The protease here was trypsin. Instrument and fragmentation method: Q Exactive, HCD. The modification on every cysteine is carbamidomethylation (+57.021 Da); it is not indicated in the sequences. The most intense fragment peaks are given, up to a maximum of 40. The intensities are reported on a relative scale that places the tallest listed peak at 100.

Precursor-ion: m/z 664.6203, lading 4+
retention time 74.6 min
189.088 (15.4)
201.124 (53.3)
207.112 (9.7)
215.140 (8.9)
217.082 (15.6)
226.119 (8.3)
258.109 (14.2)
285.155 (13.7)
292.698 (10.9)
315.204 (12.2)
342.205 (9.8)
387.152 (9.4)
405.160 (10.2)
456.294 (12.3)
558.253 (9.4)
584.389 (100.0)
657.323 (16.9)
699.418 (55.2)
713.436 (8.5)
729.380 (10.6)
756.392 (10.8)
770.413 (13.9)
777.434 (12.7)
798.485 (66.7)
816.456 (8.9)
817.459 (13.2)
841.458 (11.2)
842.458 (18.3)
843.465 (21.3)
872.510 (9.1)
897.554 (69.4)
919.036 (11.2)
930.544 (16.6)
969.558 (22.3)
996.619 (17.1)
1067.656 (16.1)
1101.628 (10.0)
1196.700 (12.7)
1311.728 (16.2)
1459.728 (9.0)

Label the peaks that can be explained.
y3 315.204
y5 584.389
y5++ 292.698
y6 699.418
y7 798.485
y8 897.554
y9 996.619
y10 1067.656
y11 1196.700
y12 1311.728
y14++ 777.434
y17++ 919.036
y18++ 969.558
b2 201.124
ST internal 189.088
LT internal 215.140
SE internal 217.082
STSE internal 405.160

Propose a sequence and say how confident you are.
SLSTSELTALVNKDEAVVVDIRPAK
Chance of being right: 0.99

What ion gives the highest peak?
The annotation at m/z 584.389 is y5, which stands for the last 5 residues (IRPAK), charge 1+.

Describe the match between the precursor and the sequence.
By calculation the m/z is 664.6195, which means an error of +1.1 ppm.